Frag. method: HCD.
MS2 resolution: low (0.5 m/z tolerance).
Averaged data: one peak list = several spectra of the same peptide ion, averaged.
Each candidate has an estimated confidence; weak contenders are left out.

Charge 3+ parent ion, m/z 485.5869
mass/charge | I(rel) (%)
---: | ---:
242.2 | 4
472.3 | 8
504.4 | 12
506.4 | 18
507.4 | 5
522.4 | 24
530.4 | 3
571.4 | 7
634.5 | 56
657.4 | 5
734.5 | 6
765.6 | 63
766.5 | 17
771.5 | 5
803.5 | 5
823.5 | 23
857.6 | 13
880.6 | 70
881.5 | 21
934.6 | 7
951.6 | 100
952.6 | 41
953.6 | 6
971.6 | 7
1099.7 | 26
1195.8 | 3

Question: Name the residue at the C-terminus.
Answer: K, that is, lysine.

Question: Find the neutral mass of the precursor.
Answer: That works out to 1453.739 Da: (m/z − 1.00728) × 3.

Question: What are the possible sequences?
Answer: {"TASPFADMLAFRK": "99%"}

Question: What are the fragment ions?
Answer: 634.5: y5+, 765.6: y6+ +M, 880.6: y7+ +D, 951.6: y8+ +A, 1195.8: y10+ +PF, 504.4: b5+, 242.2: b3-H2O+, 803.5: b8-H2O+, 766.5: y6+ isotope, 881.5: y7+ isotope, 952.6: y8+ isotope